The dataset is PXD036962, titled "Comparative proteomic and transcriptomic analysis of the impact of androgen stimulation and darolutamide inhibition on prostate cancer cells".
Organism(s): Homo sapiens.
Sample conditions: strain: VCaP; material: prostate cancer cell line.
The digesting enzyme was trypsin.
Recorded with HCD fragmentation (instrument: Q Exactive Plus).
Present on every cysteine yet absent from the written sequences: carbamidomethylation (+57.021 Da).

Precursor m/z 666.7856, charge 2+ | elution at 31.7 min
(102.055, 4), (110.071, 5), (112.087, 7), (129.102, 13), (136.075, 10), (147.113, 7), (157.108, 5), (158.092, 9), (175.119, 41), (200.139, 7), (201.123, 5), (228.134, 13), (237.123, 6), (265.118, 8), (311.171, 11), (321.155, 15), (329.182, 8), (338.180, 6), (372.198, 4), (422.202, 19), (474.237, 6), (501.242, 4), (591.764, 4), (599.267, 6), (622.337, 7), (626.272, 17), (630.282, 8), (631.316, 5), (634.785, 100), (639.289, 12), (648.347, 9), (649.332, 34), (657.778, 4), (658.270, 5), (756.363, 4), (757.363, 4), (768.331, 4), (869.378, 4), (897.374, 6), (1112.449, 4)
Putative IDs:
- RGYFDEEM[Oxidation]NR (prob. 0.90)
Modified residues: oxidation on M8
Monoisotopic mass: 1331.5564 Da
Precursor mass error: +0.1 ppm
Matched intensity: 50%
Bond coverage: 4 of 9
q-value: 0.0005
Precursor neutral mass: 1331.557 Da
Order not shown by the fragments: R1-D5, M8-N9
What each peak is:
- immonium E, 102.055
- immonium R-17, 112.087
- immonium Y, 136.075
- y1-18, 157.108
- y1-17, 158.092
- y1, 175.119
- y3-64, 372.198
- y4-64, 501.242
- y5-64, 630.282
- prec-64(2+), 634.785
- b5, 639.289
- prec-18(2+), 657.778
- prec-17(2+), 658.270
- b6, 768.331
- a7, 869.378
- b7, 897.374